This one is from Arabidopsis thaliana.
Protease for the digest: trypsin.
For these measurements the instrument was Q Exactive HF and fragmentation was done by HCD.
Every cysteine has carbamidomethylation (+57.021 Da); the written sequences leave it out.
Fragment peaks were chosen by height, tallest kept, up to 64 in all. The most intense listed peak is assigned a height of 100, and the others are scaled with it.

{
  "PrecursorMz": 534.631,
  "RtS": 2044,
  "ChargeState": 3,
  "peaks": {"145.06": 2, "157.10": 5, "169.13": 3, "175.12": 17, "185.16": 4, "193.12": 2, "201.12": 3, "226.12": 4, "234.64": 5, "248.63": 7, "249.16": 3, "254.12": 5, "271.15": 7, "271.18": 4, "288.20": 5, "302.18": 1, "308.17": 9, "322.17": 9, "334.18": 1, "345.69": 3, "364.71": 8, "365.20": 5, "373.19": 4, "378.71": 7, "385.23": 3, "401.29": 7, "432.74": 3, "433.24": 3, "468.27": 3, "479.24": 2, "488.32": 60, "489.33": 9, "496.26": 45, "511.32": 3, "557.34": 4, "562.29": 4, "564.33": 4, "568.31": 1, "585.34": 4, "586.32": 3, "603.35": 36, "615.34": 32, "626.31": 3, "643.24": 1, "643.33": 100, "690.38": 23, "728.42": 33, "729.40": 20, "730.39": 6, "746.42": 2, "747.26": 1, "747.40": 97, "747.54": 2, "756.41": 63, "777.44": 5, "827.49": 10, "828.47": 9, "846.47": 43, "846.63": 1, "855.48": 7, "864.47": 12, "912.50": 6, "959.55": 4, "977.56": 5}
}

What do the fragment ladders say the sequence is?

A precursor at m/z 534.631 with charge 3+ means a neutral mass of 1600.871 Da.

Start at 19.018 (water plus a proton) and follow the y series from the C-terminus:
y1 175.12: +156.10 = R
y2 288.20: +113.08 = L/I
y3 401.29: +113.09 = L/I
y4 488.32: +87.03 = S
y5 603.35: +115.03 = possibly D
y6 690.38: +87.03 = S
y7 747.40: +57.02 = G
y8 846.47: +99.07 = V
y9 959.55: +113.08 = L/I
Gap from the last y ion to MH+: 642.33 = a gap (residues unknown)

b series, read from the N-terminus, beginning at a proton (1.007):
b2 271.15: +270.14 = a gap consistent with N + R
b4 496.26: +225.11 = a gap consistent with P + Q
b5 643.33: +147.07 = F
b6 756.41: +113.08 = L/I
b7 855.48: +99.07 = V
b8 912.50: +57.02 = G

Partial sequence: (270.14 Da)(225.11 Da)FLVGS(115.03 Da)SLLR. L stands for leucine or isoleucine, which have the same mass.

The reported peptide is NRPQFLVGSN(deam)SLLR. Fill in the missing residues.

The gap of 270.14 is NR, calculated 270.144.
The gap of 225.11 is PQ, calculated 225.111.
The gap of 115.03 is N(deam), calculated 115.027.
The whole peptide comes to 1600.869 Da, against 1600.871 measured.

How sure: almost certain, 99%
Marked peaks:
175.12,y1
288.20,y2
401.29,y3
488.32,y4
603.35,y5
302.18,y5²⁺
690.38,y6
345.69,y6²⁺
747.40,y7
846.47,y8
959.55,y9
271.15,b2
496.26,b4
248.63,b4²⁺
643.33,b5
322.17,b5²⁺
756.41,b6
378.71,b6²⁺
855.48,b7
912.50,b8
271.18,y2-NH3
585.34,y5-H2O
586.32,y5-NH3
365.20,y7-H2O²⁺
828.47,y8-H2O
254.12,b2-NH3
479.24,b4-NH3
626.31,b5-NH3
468.27,a4
615.34,a5
728.42,a6
827.49,a7
145.06,int. GS
157.10,int. VG
201.12,int. SL
226.12,int. PQ